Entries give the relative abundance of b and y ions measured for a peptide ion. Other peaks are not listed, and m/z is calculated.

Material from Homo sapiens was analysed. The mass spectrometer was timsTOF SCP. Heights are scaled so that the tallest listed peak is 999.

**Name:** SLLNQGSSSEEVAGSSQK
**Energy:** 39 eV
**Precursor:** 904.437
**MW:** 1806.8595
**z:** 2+
MZ	Abundance	label
314.207	710	b3
362.203	473	y3
428.250	254	b4
506.257	762	y5
556.309	859	b5
577.294	692	y6
613.330	421	b6
676.362	798	y7
700.362	955	b7
805.405	508	y8
934.448	920	y9
1003.469	508	b10
1021.480	999	y10
1108.512	911	y11
1132.512	324	b11
1231.580	237	b12
1252.565	158	y13

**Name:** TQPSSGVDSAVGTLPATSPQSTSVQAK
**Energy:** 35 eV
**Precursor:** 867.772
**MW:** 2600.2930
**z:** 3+
MZ	Abundance	label
218.150	161	y2
230.114	92	b2
327.166	138	b3
346.208	248	y3
414.198	160	b4
445.277	112	y4
473.254	529	y9^2
501.230	133	b5
516.770	312	y10^2
532.309	122	y5
558.252	99	b6
567.293	229	y11^2
602.812	122	y12^2
633.357	165	y6
651.338	999	y13^2
657.320	239	b7
707.880	314	y14^2
720.389	325	y7
758.404	72	y15^2
772.347	117	b8
786.915	110	y16^2
836.449	110	y17^2
848.447	118	y8
859.379	115	b9
871.968	110	y18^2
915.484	76	y19^2
930.416	339	b10
945.500	499	y9
972.997	123	y20^2
1029.485	144	b11
1032.532	280	y10
1086.506	104	b12
1133.580	79	y11
1186.601	137	y25^2
1187.554	134	b13
1204.617	146	y12
1300.638	209	b14
1301.670	392	y13

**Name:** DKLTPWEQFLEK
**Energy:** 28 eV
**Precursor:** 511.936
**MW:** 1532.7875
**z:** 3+
MZ	Abundance	label
244.129	776	b2
276.155	803	y2
357.213	999	b3
371.200	776	b6^2
389.239	562	y3
458.261	562	b4
536.308	464	y4
538.774	990	y8^2
555.314	937	b5
664.366	785	y5
741.393	624	b6
793.409	785	y6

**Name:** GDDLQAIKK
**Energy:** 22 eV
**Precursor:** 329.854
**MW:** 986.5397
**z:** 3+
MZ	Abundance	label
275.208	222	y2
388.292	740	y3
459.329	999	y4
587.388	527	y5
700.472	823	y6

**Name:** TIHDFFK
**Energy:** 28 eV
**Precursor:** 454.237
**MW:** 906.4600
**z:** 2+
MZ	Abundance	label
441.250	999	y3
467.225	646	b4
556.277	658	y4
693.336	799	y5
806.420	740	y6